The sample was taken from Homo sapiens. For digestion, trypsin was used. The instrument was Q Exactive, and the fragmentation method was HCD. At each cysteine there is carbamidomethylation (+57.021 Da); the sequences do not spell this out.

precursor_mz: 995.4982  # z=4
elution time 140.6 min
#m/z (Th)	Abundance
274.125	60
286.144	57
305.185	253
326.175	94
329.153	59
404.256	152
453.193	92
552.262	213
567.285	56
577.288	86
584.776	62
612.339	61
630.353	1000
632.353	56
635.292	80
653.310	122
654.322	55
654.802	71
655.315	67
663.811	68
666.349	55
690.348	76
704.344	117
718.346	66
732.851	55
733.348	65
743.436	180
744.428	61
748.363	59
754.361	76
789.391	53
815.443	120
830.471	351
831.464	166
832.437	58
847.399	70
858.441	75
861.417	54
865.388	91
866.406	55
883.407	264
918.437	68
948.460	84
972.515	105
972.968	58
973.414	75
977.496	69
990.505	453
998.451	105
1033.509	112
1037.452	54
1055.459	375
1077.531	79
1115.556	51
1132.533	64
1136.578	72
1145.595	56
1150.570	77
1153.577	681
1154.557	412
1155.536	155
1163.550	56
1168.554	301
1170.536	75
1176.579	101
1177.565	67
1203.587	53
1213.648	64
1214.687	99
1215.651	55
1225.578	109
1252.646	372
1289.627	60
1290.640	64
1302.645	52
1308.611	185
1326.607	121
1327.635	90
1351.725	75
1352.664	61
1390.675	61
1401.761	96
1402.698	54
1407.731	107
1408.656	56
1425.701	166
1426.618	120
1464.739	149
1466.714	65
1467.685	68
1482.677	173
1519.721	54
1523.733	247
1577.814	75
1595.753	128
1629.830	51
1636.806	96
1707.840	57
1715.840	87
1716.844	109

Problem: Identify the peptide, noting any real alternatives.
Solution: {"HEWVTTEN[Deamidated]GIGTVGISNFAQEALGDVVYCSLPEVGTK": "95%"}

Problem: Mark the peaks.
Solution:
| m/z | ion |
|---|---|
| 305.19 | y3 +GTK |
| 404.26 | y4 +V |
| 630.35 | y6 +PE |
| 743.44 | y7 +L |
| 830.47 | y8 +S |
| 990.51 | y9 +C |
| 1153.58 | y10 +Y |
| 577.29 | y10(2+) |
| 1252.65 | y11 +V |
| 1351.73 | y12 +V |
| 1466.71 | y13 +D |
| 1523.73 | y14 +G |
| 453.19 | b3 +HEW |
| 552.26 | b4 +V |
| 653.31 | b5 +T |
| 754.36 | b6 +T |
| 883.41 | b7 +E |
| 998.45 | b8 +N[Deamidated] |
| 1055.46 | b9 +G |
| 1168.55 | b10 +I |
| 584.78 | b10(2+) |
| 1225.58 | b11 +G |
| 1326.61 | b12 +T |
| 663.81 | b12(2+) |
| 1425.70 | b13 +V |
| 1482.68 | b14 +G |
| 612.34 | y6-H2O |
| 635.29 | b5-H2O |
| 865.39 | b7-H2O |
| 1037.45 | b9-H2O |
| 1308.61 | b12-H2O |
| 654.80 | b12-H2O(2+) |
| 1408.66 | b13-NH3 |
| 704.34 | b13-H2O(2+) |
| 732.85 | b14-H2O(2+) |
| 733.35 | b14-NH3(2+) |
| 789.39 | b15-H2O(2+) |
| 1163.55 | b22-NH3(2+) |
| 286.14 | N[Deamidated]GI internal |
| 326.18 | PEV internal |

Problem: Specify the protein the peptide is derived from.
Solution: Glycine cleavage system H protein, mitochondrial (GCSH, P23434), residues 57 to 93.

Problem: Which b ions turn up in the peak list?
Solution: b3, b4, b5, b6, b7, b8, b9, b10, b11, b12, b13 and b14.

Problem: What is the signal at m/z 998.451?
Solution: At m/z 998.451 the ion is b8, which denotes the first 8 residues (HEWVTTEN), charge 1+.

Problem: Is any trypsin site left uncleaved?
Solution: None.